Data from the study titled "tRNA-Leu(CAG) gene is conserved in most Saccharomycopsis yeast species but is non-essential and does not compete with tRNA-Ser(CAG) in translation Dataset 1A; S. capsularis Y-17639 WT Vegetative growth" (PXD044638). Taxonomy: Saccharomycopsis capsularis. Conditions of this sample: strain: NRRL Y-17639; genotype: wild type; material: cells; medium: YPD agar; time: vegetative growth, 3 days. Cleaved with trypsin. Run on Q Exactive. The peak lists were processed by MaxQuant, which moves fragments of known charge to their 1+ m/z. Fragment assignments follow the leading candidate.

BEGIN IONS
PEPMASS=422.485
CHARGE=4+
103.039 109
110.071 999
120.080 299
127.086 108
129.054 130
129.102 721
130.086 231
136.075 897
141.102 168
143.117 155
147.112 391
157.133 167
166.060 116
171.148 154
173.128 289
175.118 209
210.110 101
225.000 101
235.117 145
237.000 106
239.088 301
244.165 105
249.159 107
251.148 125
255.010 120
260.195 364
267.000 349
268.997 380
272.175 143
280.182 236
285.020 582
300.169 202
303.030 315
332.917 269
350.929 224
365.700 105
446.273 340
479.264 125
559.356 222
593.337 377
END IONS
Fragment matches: [(175.118, "y1 +R"), (593.337, "y5"), (365.700, "b8 2+"), (479.264, "b10 2+ +NL"), (110.071, "immonium H"), (120.080, "immonium F")]
Best candidate: GGPHKVGPNLHGIFTR
Certainty: 90%
Molecular formula: C76H119N25O19 | Monoisotopic mass: 1685.9114 Da | Bonds covered: 4 of 15 | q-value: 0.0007 | From protein: Cytochrome c isoform 1 (DASC09_016170, A0AAV5QI83) | Location: 29-44 | Measured neutral mass: 1685.911 Da